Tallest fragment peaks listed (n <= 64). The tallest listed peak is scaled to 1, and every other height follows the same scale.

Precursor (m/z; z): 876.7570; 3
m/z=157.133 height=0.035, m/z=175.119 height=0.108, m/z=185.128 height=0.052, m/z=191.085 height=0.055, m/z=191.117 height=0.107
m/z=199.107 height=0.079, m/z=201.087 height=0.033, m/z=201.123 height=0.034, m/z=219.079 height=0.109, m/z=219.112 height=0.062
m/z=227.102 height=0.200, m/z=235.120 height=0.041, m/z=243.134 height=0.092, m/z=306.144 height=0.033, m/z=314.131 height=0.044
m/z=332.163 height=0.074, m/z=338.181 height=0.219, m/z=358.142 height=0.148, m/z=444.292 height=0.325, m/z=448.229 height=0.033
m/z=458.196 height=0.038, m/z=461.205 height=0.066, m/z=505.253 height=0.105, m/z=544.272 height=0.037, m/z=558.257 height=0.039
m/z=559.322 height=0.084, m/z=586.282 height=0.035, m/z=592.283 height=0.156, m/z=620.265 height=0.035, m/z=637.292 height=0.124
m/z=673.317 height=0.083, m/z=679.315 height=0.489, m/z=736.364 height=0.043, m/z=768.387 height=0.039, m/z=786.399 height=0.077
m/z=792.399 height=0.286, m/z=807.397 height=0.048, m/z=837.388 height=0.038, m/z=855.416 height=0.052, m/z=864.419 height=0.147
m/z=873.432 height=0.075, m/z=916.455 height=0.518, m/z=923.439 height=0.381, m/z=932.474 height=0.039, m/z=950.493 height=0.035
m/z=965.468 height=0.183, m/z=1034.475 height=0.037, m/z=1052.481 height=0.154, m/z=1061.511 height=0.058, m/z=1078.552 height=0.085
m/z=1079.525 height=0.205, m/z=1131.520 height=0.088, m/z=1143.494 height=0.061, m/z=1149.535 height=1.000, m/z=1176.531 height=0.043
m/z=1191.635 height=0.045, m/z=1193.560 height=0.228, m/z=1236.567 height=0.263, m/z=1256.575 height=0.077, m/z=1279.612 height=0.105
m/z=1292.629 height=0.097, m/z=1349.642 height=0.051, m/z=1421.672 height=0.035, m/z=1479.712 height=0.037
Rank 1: AFSTSISKQEAELSPEMISSGSWR - almost certain
Chemical formula: C113H178N30O40S
Calculated mass: 2627.2537 Da
Mass error: -1.7 ppm
Matched intensity: 58%
Cleavages seen: 15 of 23
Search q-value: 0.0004
Source protein: Phenylalanine--tRNA ligase alpha subunit (Farsa, G3HCX7)
Precursor neutral mass: 2627.249 Da
Stretches of unproven order: A1-F2, T4-Q9, A11-E12, S22-W23
Ions assigned:
175.12,y1
448.23,y3
505.25,y4
592.28,y5
679.32,y6
792.40,y7
923.44,y8
1052.48,y9
1149.54,y10
1236.57,y11
1349.64,y12
219.11,b2
306.14,b3
950.49,b9
1079.53,b10
1279.61,b12
1034.48,y9-H2O
1131.52,y10-H2O
932.47,b9-H2O
191.12,a2
199.11,internal PE-CO
201.09,internal EA
201.12,internal SI
227.10,internal PE
243.13,internal EL
332.16,internal MIS
358.14,internal PEM
461.21,internal EMIS
558.26,internal PEMIS

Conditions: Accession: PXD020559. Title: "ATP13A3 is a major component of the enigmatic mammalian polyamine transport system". The sample is from Cricetulus griseus. The protease here was trypsin. What were the spectra measured on? Q Exactive HF. These are deconvoluted peaks, so an ion of higher charge, the precursor included, can appear at its 1+ m/z.